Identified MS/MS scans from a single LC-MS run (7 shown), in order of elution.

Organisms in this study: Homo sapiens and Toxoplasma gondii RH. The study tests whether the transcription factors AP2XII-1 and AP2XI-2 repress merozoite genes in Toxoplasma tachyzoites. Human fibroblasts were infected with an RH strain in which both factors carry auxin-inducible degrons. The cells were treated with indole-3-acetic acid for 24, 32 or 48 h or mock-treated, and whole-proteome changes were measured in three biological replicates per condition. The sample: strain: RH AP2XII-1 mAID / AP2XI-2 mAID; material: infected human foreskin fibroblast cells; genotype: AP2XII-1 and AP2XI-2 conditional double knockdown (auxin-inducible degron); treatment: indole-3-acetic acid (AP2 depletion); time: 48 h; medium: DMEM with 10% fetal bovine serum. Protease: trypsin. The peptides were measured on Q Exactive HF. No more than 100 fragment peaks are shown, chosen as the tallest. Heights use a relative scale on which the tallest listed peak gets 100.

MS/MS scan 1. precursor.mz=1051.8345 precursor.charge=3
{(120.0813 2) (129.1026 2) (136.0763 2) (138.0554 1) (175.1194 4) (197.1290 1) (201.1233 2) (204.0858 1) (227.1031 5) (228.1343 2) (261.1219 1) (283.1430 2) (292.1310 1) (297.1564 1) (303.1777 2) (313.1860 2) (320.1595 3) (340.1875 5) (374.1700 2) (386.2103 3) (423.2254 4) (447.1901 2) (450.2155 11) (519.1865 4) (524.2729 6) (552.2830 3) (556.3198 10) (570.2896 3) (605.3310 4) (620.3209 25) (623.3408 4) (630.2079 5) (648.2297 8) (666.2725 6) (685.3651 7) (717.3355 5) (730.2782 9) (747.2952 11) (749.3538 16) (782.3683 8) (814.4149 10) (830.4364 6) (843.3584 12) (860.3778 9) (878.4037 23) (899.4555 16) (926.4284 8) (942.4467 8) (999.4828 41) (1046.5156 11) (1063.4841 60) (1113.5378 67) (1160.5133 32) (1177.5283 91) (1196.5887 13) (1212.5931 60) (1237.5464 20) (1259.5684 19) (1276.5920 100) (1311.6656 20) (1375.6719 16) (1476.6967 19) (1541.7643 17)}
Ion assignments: 120.0813: imm(F), 175.1194: y1, 201.1233: internal-TV, 227.1031: internal-PE, 303.1777: y2, 313.1860: internal-VVN, 340.1875: internal-PEL, 374.1700: internal-EFP, 447.1901: internal-M(ox)AEV, 450.2155: y3, 519.1865: b5, 556.3198: y5-64, 620.3209: y5, 630.2079: b6-18, 648.2297: b6, 685.3651: y6-64, 730.2782: b7-17, 747.2952: b7, 749.3538: y6, 843.3584: b8-17, 860.3778: b8, 878.4037: y7, 999.4828: y9-64, 1063.4841: y9, 1160.5133: y10-17, 1177.5283: y10, 1212.5931: y11-64, 1237.5464: b11, 1259.5684: y11-17, 1276.5920: y11, 1311.6656: y12-64, 1375.6719: y12, 1476.6967: y13
Best hit: GNEM(ox)AEVLTEFPELTTVVNGQEEGIM(ox)QR (99%)
Monoisotopic mass: 3152.4642 Da
Taxon: Toxoplasma gondii

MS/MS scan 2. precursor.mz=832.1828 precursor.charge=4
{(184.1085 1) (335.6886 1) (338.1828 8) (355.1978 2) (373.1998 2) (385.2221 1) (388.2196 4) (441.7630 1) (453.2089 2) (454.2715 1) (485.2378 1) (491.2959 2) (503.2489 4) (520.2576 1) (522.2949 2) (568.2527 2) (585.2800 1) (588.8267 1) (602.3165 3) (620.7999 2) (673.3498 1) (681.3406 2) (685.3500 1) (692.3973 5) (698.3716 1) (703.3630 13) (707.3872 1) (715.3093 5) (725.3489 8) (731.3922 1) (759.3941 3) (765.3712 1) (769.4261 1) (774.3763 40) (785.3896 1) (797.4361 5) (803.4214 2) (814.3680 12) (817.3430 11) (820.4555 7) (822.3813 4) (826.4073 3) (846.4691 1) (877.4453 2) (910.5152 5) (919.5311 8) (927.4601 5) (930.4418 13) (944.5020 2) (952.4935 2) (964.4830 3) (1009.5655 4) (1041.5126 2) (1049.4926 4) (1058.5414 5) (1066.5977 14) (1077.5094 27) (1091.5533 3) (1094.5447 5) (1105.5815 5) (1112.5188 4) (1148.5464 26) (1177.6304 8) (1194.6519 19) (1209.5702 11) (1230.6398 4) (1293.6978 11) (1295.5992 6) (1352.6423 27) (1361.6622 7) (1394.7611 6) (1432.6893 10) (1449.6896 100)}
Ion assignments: 388.2196: y4, 485.2378: y5-18, 503.2489: y5, 585.2800: y6-17, 602.3165: y6, 681.3406: y13(2+), 685.3500: y7-18, 703.3630: y7, 785.3896: y15(2+), 797.4361: b7, 826.4073: y16-17(2+), 910.5152: b8, 927.4601: y9-17, 944.5020: y9, 1009.5655: b9, 1041.5126: y10-17, 1058.5414: y10, 1094.5447: y21(2+), 1177.6304: b11-18, 1230.6398: y12, 1361.6622: y13, 1432.6893: y14
Best hit: IVHDKFGIVEGLM(ox)TTVHAMTANQLTVDGPSK (90%)
Monoisotopic mass: 3324.6846 Da

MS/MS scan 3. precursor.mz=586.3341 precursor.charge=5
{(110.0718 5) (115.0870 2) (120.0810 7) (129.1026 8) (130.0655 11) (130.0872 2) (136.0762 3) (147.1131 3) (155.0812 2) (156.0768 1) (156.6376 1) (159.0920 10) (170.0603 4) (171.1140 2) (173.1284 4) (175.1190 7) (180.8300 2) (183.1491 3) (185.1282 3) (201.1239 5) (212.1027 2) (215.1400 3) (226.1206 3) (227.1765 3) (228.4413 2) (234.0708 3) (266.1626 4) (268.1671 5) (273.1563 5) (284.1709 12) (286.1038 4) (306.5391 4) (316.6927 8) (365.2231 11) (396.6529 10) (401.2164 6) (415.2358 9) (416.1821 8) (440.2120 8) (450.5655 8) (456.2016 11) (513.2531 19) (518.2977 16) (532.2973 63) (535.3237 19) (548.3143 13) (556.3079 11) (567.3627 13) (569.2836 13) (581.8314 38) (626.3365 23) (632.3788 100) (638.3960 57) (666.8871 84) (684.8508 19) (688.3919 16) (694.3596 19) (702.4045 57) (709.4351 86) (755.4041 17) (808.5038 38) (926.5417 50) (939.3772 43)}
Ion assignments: 110.0718: imm(H), 129.1026: y1-18, 130.0872: y1-17, 147.1131: y1, 171.1140: internal-LG, 173.1284: internal-LS-28, 185.1282: internal-AL, 201.1239: internal-LS, 215.1400: internal-TL, 266.1626: y2-18, 284.1709: y2, 532.2973: b10(2+), 556.3079: y11(2+), 567.3627: y5, 581.8314: b11(2+), 638.3960: y6, 666.8871: b13(2+), 702.4045: b14(2+), 709.4351: y7, 808.5038: y8, 926.5417: b9
Best hit: KIQTLVGDAHVLGALSGGVDSTVAAALVHK (90%)
Monoisotopic mass: 2926.6240 Da

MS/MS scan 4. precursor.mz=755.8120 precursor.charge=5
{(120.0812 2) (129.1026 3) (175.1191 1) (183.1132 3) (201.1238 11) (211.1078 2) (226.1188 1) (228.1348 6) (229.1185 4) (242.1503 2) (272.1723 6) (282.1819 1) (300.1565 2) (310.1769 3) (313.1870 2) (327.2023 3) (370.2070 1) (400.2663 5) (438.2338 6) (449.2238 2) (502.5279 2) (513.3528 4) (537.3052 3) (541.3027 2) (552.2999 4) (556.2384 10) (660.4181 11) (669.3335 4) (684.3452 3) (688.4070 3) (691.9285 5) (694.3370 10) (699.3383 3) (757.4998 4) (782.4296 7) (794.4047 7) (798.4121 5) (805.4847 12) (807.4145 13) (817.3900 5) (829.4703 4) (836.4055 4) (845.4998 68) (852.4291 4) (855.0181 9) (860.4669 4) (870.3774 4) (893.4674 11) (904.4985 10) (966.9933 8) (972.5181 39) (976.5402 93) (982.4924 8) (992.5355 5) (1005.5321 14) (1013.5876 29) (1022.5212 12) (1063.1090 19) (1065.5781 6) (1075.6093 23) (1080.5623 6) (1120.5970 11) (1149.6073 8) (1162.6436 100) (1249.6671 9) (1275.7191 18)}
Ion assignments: 120.0812: imm(F), 175.1191: y1, 201.1238: a2, 211.1078: b2-18, 226.1188: internal-PQ, 228.1348: internal-VQ, 229.1185: b2, 272.1723: y2, 310.1769: b3-18, 327.2023: internal-VVQ, 400.2663: y3, 438.2338: b4-18, 513.3528: y4, 537.3052: b5-18, 556.2384: internal-PQGGTD, 660.4181: y5, 845.4998: y7, 972.5181: y18(2+), 976.5402: y8, 1075.6093: y9, 1120.5970: b10, 1162.6436: y10, 1275.7191: y11
Best hit: EVVQVVTLHDLDVANAKPQGGTDIISVMGQFLKPR (90%)
Monoisotopic mass: 3774.0138 Da
Taxon: Toxoplasma gondii

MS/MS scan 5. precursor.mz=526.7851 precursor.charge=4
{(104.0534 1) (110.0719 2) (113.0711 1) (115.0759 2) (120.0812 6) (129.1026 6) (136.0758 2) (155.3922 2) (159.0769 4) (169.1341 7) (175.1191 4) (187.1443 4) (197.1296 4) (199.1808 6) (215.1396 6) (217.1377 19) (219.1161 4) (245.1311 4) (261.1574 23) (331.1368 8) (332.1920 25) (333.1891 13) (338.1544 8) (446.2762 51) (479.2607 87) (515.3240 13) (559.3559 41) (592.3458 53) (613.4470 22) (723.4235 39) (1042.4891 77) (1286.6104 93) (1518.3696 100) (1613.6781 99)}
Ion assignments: 104.0534: imm(M), 120.0812: imm(F), 129.1026: y1-18, 217.1377: a2, 245.1311: b2, 261.1574: y2, 332.1920: y3, 479.2607: y4, 592.3458: y5, 1286.6104: b11
Best hit: MLNEDELRDAVLLIFANK (90%)
Monoisotopic mass: 2103.1034 Da
Taxon: Toxoplasma gondii

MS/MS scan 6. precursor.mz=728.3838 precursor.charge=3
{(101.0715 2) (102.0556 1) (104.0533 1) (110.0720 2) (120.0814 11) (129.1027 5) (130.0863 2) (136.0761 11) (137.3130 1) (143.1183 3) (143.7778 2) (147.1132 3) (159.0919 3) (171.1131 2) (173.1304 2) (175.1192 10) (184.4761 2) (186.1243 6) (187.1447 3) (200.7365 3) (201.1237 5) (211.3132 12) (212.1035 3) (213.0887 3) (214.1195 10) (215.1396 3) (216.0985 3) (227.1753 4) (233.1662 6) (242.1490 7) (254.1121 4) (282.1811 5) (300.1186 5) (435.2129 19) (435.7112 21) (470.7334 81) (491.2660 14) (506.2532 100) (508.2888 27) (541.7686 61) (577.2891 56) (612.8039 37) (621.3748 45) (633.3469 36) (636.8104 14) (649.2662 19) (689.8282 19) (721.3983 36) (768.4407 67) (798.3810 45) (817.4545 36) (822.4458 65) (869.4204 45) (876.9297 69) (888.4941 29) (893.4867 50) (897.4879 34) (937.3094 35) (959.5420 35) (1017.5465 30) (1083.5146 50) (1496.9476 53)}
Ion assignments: 104.0533: imm(M), 129.1027: y1-18, 130.0863: y1-17, 147.1132: y1, 201.1237: y2-17, 491.2660: y5, 633.3469: y7, 798.3810: b9, 817.4545: y9, 869.4204: b10, 888.4941: y10, 959.5420: y11
Best hit: VPGM(ox)SPAAAAAAAAAAALAAAAMAAK (90%)
Monoisotopic mass: 2182.1238 Da
Taxon: Toxoplasma gondii

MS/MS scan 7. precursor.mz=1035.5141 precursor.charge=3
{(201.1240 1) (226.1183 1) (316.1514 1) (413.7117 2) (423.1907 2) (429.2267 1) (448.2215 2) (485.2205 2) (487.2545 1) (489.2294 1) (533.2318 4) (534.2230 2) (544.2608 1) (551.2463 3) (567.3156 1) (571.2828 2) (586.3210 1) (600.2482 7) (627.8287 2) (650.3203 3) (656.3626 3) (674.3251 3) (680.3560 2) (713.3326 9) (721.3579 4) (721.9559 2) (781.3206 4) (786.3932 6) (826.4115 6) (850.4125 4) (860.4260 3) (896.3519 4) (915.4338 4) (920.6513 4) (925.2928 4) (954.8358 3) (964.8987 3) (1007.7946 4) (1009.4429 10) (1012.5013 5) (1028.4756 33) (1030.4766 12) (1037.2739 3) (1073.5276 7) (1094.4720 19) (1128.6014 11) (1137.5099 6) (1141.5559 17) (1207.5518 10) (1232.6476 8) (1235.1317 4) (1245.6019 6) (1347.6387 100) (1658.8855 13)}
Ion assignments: 201.1240: a2, 316.1514: internal-LSD, 423.1907: y3, 485.2205: internal-PQC(cam)V, 487.2545: y4-64, 533.2318: y4-18, 534.2230: y4-17, 551.2463: y4, 586.3210: y5-64, 600.2482: internal-PQC(cam)VD, 650.3203: y5, 713.3326: b6, 721.3579: y6, 850.4125: y7, 1030.4766: y9-64, 1073.5276: y19-18(2+), 1094.4720: y9, 1141.5559: b10, 1207.5518: y10
Best hit: DIPQC(cam)VDILSDILLNSTIDEEAVQM(ox)EK (85%)
Monoisotopic mass: 3103.4941 Da